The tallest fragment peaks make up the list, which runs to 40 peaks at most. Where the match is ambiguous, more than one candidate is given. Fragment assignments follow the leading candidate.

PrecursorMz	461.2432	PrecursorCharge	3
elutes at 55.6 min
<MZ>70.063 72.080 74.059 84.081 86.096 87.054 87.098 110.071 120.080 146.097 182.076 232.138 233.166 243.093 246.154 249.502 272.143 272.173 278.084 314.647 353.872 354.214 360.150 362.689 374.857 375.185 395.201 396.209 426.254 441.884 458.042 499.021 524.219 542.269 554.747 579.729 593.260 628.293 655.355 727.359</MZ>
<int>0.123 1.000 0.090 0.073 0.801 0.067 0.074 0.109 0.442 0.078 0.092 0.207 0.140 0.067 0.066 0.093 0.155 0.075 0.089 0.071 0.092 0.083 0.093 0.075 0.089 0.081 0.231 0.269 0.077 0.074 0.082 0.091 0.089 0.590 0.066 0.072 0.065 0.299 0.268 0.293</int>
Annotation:
y2	232.138
y3	395.201
y4	542.269
y5	655.355
b6	628.293
b6++	314.647
b7	727.359
Imm-P	70.063
Imm-V	72.080
Imm-T	74.059
Imm-K-NH3	84.081
Imm-L/I	86.096
Imm-F	120.080
Imm-L/I isotope	87.098
Ranking: {"DKPTDAVLFYGR": "90%"}
Mods: none
Calculated mass: 1380.7038 Da
Intensity explained: 65%
Bond coverage: 5 of 11
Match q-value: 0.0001
Organism: Haloferax mediterranei
Neutral mass: 1380.708 Da
Stretches of unproven order: D1-A6, G11-R12

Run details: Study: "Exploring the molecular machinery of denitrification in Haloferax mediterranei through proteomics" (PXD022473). The sample was taken from Haloferax mediterranei ATCC 33500. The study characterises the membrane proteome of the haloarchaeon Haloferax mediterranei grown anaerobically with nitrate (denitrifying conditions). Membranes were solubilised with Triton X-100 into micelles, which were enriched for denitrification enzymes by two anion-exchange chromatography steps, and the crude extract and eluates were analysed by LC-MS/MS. The sample: strain: R-4 (ATCC 33500); material: membrane fraction (detergent micelles); genotype: wild type; treatment: anaerobic with 50 mM nitrate (denitrifying); time: 6 days anaerobic incubation; medium: 20% salt water with 0.5% yeast extract; extract: Triton X-100 solubilised membrane proteins; method: reversed-phase peptide LC, positive ESI QTOF, Auto MS/MS. Peptides were produced with trypsin as the protease. MS/MS fragmentation: CID.